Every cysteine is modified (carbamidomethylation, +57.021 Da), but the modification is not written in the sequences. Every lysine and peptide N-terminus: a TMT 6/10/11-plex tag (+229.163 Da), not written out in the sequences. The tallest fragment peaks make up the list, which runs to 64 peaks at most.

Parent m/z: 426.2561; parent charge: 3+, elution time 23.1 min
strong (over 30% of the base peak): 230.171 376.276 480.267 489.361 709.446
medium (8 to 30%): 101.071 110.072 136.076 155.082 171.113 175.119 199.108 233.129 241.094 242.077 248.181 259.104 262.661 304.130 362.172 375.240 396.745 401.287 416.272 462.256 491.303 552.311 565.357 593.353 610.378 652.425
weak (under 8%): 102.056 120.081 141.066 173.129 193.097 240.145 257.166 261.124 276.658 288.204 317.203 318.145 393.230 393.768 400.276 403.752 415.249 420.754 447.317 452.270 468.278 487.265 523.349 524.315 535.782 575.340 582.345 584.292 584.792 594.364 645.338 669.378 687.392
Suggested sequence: SVPSSVDK
Probability: 0.98
Molecular formula: C50[13C]8H99N11[15N]2O18
Bonds covered: 5 of 7
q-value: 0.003
From protein: Islet cell autoantigen 1 (Ica1, Q63054)
Protein positions: 322-329
Observed mass: 1275.746 Da
Residues the ladder does not order: P3-S5
Marked peaks:
376.276	y_1
230.171	tag ion
491.303	y_2
416.272	b_2
669.378	b_5-H2O
687.392	b_5
582.345	b_4-H2O
317.203	b_1

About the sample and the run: The biological source of the sample is Rattus norvegicus. Sample details: material: adenohypophysis; multiplexed conditions: negative control and GnRH (gonadorelin) treated. The sample was digested using trypsin. The fragmentation method was HCD, and the measurements were made on Q Exactive HF.